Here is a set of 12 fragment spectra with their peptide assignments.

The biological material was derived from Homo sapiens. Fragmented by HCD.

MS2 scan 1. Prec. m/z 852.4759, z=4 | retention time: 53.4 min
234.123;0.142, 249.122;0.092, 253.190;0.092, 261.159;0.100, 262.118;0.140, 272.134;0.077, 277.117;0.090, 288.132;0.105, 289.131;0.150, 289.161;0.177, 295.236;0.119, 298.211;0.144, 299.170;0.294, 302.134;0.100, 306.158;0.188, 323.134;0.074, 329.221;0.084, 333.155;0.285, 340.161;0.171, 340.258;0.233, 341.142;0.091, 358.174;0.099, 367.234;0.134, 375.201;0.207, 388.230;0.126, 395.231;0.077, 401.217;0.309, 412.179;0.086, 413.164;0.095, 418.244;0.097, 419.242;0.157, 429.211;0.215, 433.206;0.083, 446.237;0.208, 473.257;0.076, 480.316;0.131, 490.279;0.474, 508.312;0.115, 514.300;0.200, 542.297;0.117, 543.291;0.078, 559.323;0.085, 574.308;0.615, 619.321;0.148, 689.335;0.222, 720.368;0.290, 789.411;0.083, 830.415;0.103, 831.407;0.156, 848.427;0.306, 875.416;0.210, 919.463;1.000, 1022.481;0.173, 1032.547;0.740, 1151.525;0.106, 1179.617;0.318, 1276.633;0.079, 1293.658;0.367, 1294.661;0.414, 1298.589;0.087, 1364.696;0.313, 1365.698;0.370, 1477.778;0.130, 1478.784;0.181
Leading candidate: [+43.0058]-VQTQHPIRKGLHHKILLANFLAQTEALMR
Probability correct: 90%
Error: -5.5 ppm
Interpreted peaks:
y8	919.463
y9	1032.547
y4	490.279
y11 iso1	1294.661
y12 iso1	1365.698
y11	1293.658
y10	1179.617
y12	1364.696
y7	848.427
internal-LAN	299.170
y6	720.368
internal-ANF	333.155
internal-ILL	340.258
internal-LANF	446.237
internal-NFL	375.201
y2	306.158
y13 iso1	1478.784
internal-QTQ-H2O	340.161
y3	419.242
y7-NH3	831.407
y2-NH3	289.131
y5	619.321
internal-LLA	298.211
y13	1477.778
b7-NH3	830.415
internal-TEA	302.134
internal-QTQ	358.174
y11-NH3	1276.633
y4-NH3	473.257

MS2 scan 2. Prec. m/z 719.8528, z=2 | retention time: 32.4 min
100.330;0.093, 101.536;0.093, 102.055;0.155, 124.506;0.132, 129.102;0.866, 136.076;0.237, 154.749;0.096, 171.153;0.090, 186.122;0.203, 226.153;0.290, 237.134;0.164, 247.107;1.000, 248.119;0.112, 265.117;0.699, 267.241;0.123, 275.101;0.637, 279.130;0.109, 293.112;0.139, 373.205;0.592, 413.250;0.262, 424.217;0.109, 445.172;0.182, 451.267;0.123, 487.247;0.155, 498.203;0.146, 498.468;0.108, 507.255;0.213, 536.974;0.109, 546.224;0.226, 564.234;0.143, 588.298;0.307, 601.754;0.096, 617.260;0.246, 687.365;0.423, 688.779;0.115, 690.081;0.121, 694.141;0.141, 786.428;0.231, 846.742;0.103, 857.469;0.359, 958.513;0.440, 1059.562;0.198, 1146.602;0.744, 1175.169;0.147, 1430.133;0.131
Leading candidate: [+42.0106]-SYSTTAVVTNPKE
Probability correct: 99%
Error: -5.3 ppm
Interpreted peaks:
y11	1146.602
a2	265.117
b2-H2O	275.101
y3	373.205
y9	958.513
y6	687.365
y8	857.469
y5	588.298
internal-PK	226.153
immonium Y	136.076
y7	786.428
y10	1059.562
a1	102.055
y4	487.247
b5-H2O	564.234
b2	293.112

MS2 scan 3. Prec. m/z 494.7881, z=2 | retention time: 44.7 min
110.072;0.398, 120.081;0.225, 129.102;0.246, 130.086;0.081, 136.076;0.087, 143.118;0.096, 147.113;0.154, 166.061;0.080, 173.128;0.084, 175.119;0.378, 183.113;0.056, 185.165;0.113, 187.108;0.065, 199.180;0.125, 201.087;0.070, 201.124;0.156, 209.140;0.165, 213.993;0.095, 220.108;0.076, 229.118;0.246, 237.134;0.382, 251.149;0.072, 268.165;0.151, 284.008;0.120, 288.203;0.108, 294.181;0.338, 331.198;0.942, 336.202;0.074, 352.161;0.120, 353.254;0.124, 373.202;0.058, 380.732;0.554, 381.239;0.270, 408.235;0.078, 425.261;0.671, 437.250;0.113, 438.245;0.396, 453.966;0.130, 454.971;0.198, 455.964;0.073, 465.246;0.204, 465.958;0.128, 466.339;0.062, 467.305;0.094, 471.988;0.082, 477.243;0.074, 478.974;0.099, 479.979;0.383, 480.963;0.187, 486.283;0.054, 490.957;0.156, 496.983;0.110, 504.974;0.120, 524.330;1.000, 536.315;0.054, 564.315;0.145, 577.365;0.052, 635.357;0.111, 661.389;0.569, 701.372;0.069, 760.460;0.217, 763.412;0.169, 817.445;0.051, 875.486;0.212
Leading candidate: IDVHVHLR
Probability correct: 99%
Error: +0.3 ppm
Interpreted peaks:
y4	524.330
y5^2	331.198
y3	425.261
y5	661.389
y6^2	380.732
immonium H	110.072
y7^2	438.245
internal-VH	237.134
y1	175.119
b2	229.118
y6	760.460
y7	875.486
b4	465.246
internal-VH-CO	209.140
a2	201.124
b5	564.315
internal-DVH	352.161
a4	437.250
y2	288.203
y3-NH3	408.235
internal-VHV	336.202
internal-HL	251.149
b6	701.372
a5	536.315

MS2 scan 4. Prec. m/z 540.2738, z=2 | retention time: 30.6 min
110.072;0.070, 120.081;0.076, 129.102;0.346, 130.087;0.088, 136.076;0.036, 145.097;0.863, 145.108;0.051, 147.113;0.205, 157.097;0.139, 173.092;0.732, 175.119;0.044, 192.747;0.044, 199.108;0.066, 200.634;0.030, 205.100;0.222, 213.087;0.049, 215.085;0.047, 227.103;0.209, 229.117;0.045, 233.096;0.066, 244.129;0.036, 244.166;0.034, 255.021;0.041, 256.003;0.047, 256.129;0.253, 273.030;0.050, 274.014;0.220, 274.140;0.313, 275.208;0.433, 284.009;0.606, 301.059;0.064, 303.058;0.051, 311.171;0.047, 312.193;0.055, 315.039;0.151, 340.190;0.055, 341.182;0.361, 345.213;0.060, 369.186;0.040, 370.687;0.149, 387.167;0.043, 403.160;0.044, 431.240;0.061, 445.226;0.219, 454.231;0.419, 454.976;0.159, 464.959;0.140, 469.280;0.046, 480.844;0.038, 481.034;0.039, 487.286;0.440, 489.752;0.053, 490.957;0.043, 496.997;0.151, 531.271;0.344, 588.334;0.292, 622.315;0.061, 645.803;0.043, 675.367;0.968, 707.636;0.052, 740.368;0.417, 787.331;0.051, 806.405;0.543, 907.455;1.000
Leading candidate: TATMSTPDKK
Probability correct: 99%
Error: +0.2 ppm
Interpreted peaks:
y8	907.455
y6	675.367
a2	145.097
b2	173.092
y7	806.405
y4	487.286
y2	275.208
y8^2	454.231
internal-PDK	341.182
y1-H2O	129.102
prec-H2O^2	531.271
b3	274.140
y5	588.334
b3-H2O	256.129
internal-TM-CO	205.100
y8-H2O^2	445.226
y1	147.113
y1-NH3	130.087
internal-TM	233.096
internal-TP	199.108
y9^2	489.752
b8-H2O	787.331
internal-PD	213.087
internal-TM-H2O	215.085
y4-H2O	469.280
b4-H2O	387.167
internal-DK	244.129

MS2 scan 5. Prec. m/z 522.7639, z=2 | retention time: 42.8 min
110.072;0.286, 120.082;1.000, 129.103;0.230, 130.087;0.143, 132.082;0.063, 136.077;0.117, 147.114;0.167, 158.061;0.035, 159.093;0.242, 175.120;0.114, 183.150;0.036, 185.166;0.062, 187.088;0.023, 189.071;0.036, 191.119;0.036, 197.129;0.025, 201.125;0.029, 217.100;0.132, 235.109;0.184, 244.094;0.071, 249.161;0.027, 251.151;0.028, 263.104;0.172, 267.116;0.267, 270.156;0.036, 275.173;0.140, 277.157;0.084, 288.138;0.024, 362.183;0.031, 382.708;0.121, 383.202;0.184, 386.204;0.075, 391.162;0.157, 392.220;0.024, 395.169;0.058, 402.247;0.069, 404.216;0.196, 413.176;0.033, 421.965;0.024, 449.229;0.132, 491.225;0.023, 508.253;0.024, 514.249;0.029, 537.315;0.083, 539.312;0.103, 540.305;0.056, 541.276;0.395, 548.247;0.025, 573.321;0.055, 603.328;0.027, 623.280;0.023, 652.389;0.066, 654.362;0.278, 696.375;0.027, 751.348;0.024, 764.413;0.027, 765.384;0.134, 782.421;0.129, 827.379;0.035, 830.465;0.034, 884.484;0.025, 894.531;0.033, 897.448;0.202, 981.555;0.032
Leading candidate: FDQLHEGAK
Probability correct: 99%
Error: +9.2 ppm
Interpreted peaks:
immonium F	120.082
y5	541.276
immonium H	110.072
y6	654.362
y1-H2O	129.103
y8	897.448
y4	404.216
y7-NH3^2	383.202
a2	235.109
b2	263.104
y1	147.114
b3	391.162
y1-NH3	130.087
y3	275.173
y8^2	449.229
y7	782.421
y7-H2O^2	382.708
y4-H2O	386.204
internal-DQ	244.094
internal-HEGA	395.169
b7	827.379
prec-NH3^2	514.249
y2-NH3	201.125
internal-LH	251.151
y7-H2O	764.413
internal-QLHE	508.253

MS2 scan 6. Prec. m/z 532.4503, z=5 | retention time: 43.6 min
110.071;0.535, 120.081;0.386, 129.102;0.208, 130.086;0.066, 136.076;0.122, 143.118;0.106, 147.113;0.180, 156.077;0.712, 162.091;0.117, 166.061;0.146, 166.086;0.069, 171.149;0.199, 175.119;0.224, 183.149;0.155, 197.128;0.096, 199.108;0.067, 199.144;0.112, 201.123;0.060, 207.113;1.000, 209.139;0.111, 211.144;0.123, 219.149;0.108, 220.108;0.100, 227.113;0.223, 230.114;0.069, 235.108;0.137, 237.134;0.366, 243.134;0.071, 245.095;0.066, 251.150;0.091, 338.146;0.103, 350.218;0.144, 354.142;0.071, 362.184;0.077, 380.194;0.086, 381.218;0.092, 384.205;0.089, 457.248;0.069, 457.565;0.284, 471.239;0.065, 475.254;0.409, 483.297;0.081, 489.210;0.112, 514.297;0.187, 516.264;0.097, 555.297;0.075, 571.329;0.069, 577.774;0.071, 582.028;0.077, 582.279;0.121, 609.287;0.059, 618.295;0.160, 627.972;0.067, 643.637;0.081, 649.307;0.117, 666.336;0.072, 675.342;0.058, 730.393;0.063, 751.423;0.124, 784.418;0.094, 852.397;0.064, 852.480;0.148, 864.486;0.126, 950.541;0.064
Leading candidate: SFVHLEPM[+15.9949]SHELPC[+57.0215]GHTQTVQAH
Probability correct: 90%
Error: +1.4 ppm
Interpreted peaks:
a2	207.113
y1	156.077
immonium H	110.071
immonium F	120.081
y2	227.113
y11^2	618.295
internal-VHL	350.218
b2	235.108
b10-H2O^2	582.279
y3-NH3	338.146
internal-FVH	384.205
internal-HLE	380.194
internal-HLE-H2O	362.184
y5	555.297
internal-SHE	354.142
b4	471.239
y11-H2O^2	609.287

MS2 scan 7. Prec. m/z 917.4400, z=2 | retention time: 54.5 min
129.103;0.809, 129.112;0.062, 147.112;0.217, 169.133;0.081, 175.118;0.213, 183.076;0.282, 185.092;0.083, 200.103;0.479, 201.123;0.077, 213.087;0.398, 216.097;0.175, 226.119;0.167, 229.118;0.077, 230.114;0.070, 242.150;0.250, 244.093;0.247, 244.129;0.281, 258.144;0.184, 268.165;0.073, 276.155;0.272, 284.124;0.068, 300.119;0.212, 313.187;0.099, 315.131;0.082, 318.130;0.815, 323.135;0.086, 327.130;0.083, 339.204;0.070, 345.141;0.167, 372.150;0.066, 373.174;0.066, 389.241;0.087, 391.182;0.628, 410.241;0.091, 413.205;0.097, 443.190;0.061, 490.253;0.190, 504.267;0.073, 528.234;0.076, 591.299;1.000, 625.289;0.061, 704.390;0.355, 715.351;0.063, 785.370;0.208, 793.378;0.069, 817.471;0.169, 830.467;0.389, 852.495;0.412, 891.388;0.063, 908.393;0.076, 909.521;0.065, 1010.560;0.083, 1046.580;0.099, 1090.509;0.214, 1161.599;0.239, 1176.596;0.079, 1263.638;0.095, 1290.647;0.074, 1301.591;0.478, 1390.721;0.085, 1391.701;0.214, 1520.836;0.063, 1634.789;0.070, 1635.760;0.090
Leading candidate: AQDQTQ[+0.9840]DTQLITVDEK
Probability correct: 99%
Error: +0.8 ppm
Interpreted peaks:
y5	591.299
y1-H2O	129.103
y3	391.182
b2	200.103
y6	704.390
b2-NH3	183.076
y2	276.155
y10	1161.599
y1	147.112
y12	1391.701
y4	490.253
y2-H2O	258.144
y7	817.471
internal-DQT	345.141
y9	1046.580
internal-DQT-H2O	327.130
b3	315.131
y11	1290.647
y14	1634.789
internal-QDQ	372.150
y3-H2O	373.174
b4	443.190

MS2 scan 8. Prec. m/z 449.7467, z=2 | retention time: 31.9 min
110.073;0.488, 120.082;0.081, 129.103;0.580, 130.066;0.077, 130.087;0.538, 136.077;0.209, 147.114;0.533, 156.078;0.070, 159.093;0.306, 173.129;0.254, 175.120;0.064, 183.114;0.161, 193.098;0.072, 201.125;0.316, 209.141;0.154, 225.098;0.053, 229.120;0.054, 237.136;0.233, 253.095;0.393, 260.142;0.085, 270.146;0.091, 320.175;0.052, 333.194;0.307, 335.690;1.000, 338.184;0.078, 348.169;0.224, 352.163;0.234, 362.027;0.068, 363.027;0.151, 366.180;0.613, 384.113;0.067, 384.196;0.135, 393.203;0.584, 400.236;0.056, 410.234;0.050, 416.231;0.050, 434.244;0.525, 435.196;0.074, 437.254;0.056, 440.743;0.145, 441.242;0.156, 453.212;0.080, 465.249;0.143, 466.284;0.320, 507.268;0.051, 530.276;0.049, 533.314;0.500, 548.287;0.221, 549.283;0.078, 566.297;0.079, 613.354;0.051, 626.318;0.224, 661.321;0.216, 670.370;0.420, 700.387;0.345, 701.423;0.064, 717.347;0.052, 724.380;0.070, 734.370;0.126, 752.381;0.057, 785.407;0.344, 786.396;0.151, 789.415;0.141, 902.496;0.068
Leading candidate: LN[+0.9840]HVTWK
Probability correct: 99%
Error: +8.9 ppm
Interpreted peaks:
y5^2	335.690
b3	366.180
y6^2	393.203
y1-H2O	129.103
y1-NH3	130.087
y1	147.114
y3	434.244
y4	533.314
immonium H	110.073
y5	670.370
internal-N[+0.9840]H	253.095
y6	785.407
a2	201.125
y2	333.194
immonium W	159.093
internal-N[+0.9840]HV	352.163
internal-HV	237.136
b3-H2O	348.169
b5-H2O	548.287
prec-H2O^2 iso1	441.242
internal-HV-CO	209.141
prec-H2O^2	440.743
b4	465.249
y6-H2O^2	384.196
b6-H2O	734.370
internal-N[+0.9840]HVT	453.212
b5	566.297
a3	338.184
a6	724.380
b6	752.381
a4	437.254
b2	229.120
internal-N[+0.9840]H-CO	225.098
y3-H2O	416.231

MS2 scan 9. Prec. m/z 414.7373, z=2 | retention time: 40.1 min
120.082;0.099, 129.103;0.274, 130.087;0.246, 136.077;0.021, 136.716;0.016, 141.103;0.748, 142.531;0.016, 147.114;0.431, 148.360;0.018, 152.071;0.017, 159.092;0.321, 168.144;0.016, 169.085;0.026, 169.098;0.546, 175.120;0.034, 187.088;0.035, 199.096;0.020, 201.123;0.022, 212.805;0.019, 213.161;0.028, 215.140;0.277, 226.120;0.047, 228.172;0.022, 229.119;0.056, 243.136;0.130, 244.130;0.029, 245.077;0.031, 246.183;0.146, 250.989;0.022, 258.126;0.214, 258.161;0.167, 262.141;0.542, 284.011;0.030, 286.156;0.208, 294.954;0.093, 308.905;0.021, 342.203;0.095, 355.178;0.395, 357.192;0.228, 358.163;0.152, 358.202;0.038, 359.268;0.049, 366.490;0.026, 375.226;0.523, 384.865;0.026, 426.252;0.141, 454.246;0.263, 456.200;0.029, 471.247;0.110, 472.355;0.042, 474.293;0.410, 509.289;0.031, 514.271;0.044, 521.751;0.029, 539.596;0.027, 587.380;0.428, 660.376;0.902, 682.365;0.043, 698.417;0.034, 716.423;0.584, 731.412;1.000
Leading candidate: PAWVIDK
Probability correct: 99%
Error: +7.1 ppm
Interpreted peaks:
y6	731.412
y5	660.376
a2	141.103
b2	169.098
y2	262.141
y3	375.226
y1	147.114
y4	474.293
b3	355.178
immonium W	159.092
y1-H2O	129.103
b4	454.246
y1-NH3	130.087
internal-AWV	357.192
internal-AW	258.126
internal-WV	286.156
internal-WV-CO	258.161
a4	426.252
internal-ID	229.119
internal-WVID	514.271
b6	682.365
y3-NH3	358.202
y2-H2O	244.130
internal-VI	213.161
internal-ID-CO	201.123

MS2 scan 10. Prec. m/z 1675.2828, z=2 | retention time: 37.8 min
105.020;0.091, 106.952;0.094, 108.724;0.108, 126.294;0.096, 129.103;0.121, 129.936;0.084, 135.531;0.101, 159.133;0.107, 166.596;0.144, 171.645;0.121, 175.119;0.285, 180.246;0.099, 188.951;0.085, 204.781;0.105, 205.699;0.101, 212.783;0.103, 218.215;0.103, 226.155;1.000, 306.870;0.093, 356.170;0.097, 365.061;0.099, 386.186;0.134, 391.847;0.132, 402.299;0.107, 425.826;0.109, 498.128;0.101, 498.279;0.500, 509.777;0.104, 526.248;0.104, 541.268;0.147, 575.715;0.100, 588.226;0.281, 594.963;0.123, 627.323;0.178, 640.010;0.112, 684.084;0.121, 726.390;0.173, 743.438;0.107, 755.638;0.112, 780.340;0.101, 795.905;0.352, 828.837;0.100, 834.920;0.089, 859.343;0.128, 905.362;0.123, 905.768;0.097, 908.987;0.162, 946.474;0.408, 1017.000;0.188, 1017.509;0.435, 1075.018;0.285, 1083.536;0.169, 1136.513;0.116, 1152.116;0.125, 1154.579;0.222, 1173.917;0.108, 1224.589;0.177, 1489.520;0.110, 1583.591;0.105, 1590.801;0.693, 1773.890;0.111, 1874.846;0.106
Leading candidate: VDSGNDVTDIADDGC[+57.0215]PKPPEIAHGYVEHSVR
Probability correct: 90%
Error: +5.8 ppm
Interpreted peaks:
y14	1590.801
y4	498.279
y18^2 iso1	1017.509
y8	946.474
y1	175.119
b6	588.226
y10	1154.579
y18^2	1017.000
y5	627.323
y6	726.390
y9	1083.536
internal-C[+57.0215]PK	386.186

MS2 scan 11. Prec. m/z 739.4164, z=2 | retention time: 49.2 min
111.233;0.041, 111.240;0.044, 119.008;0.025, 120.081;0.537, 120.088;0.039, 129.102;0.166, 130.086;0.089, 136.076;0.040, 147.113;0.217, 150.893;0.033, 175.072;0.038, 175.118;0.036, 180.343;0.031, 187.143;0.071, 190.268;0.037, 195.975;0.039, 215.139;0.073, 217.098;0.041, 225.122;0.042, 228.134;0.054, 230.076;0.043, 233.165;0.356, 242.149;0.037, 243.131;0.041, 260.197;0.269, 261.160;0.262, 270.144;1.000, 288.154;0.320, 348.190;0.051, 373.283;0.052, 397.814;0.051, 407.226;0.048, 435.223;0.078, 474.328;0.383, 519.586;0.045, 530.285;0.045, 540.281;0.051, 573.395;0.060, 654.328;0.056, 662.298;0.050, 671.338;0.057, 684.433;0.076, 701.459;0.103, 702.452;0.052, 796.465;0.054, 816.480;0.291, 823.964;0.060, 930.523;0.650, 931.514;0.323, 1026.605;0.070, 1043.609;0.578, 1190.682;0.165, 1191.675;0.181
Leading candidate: SSLFLNDQVTLLK
Probability correct: 99%
Error: -0.4 ppm
Interpreted peaks:
b3-H2O	270.144
y8	930.523
y9	1043.609
immonium F	120.081
y4	474.328
internal-LF-CO	233.165
b3	288.154
y7	816.480
y2	260.197
internal-LF	261.160
y1	147.113
y10 iso1	1191.675
y1-H2O	129.102
y10	1190.682
y6	701.459
y1-NH3	130.086
b4	435.223
y6-NH3	684.433
internal-TL	215.139
internal-TL-CO	187.143
y5	573.395
internal-LN	228.134
y3	373.283
internal-SLF	348.190
a4	407.226
internal-ND	230.076
b2	175.072

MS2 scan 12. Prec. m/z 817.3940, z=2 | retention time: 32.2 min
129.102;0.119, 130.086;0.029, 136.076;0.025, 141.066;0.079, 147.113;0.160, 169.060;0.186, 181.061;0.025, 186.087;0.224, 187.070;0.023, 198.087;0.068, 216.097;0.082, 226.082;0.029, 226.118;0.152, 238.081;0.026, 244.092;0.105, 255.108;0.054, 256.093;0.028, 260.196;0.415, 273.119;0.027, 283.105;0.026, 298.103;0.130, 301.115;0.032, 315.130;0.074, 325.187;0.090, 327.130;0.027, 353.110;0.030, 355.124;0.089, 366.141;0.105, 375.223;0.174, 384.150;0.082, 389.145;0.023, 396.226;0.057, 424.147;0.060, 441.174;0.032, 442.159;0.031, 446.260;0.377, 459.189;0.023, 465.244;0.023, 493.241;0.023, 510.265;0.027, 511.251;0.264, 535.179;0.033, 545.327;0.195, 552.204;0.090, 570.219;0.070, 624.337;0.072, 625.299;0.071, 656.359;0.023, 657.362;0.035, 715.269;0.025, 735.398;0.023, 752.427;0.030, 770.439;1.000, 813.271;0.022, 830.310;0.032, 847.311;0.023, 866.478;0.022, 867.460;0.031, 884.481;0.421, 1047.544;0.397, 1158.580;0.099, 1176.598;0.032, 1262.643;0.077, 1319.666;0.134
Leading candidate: ANEGSQYNPQVADLK
Probability correct: 99%
Error: -0.6 ppm
Interpreted peaks:
y7	770.439
y8	884.481
y2	260.196
y9	1047.544
y4	446.260
internal-PQVAD	511.251
b2	186.087
y5	545.327
b2-NH3	169.060
y3	375.223
y1	147.113
internal-PQ	226.118
y12	1319.666
b3-NH3	298.103
y1-H2O	129.102
internal-NE	244.092
y10-NH3	1158.580
internal-PQV	325.187
b4-NH3	355.124
internal-SQ	216.097
y11	1262.643
b3	315.130
internal-PQVADL	624.337
b6-NH3	570.219
internal-SQ-H2O	198.087
internal-PQVA	396.226
internal-GSQ-H2O	255.108
b5-H2O	441.174
internal-NEG	301.115
b5-NH3	442.159
y8-NH3	867.460
y7-H2O	752.427
internal-NE-H2O	226.082
y1-NH3	130.086
internal-GSQ	273.119
internal-NEG-H2O	283.105
immonium Y	136.076
y6-NH3	656.359
internal-EG	187.070
y8-H2O	866.478